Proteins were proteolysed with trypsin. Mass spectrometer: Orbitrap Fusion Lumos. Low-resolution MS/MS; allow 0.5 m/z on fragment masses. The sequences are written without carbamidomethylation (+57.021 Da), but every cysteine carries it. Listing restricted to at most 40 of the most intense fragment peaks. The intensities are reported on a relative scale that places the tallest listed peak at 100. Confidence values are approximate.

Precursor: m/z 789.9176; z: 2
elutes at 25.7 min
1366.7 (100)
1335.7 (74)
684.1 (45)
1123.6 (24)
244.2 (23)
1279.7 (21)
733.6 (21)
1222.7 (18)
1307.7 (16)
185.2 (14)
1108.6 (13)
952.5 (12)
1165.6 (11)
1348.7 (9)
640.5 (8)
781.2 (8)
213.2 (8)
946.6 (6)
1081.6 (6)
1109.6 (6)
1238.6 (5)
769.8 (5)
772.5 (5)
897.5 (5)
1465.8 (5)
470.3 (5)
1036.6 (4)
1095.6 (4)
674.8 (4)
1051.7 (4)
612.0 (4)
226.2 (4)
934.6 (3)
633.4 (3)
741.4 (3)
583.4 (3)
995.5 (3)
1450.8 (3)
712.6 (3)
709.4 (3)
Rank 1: IVSGGGGVYRYPEPK
P(correct): 99%
Modifications: none | Monoisotopic mass: 1577.8202 Da | Error: +0.3 ppm | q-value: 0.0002 | Measured neutral mass: 1577.821 Da
Annotated peaks:
1366.7 (100) <y13>
1335.7 (74) <b13>
684.1 (45) <y13 2+>
1123.6 (24) <?>
244.2 (23) <y2>
1279.7 (21) <y12>
733.6 (21) <y14 2+>
1222.7 (18) <y11>
1307.7 (16) <a13>
185.2 (14) <a2>
1108.6 (13) <y9>
952.5 (12) <y7>
1165.6 (11) <y10>
1348.7 (9) <y13-H2O>
640.5 (8) <y12 2+>
781.2 (8) <p-H2O 2+>
213.2 (8) <b2>
946.6 (6) <b10>
1081.6 (6) <a11>
1109.6 (6) <b11>
1238.6 (5) <?>
769.8 (5) <?>
772.5 (5) <?>
897.5 (5) <?>
1465.8 (5) <y14>
470.3 (5) <y4>
1036.6 (4) <?>
1095.6 (4) <?>
674.8 (4) <y13-H2O 2+>
1051.7 (4) <y8>
612.0 (4) <y11 2+>
226.2 (4) <y2-H2O>
934.6 (3) <y7-H2O>
633.4 (3) <y5>
741.4 (3) <?>
583.4 (3) <y10 2+>
995.5 (3) <?>
1450.8 (3) <?>
712.6 (3) <?>
709.4 (3) <?>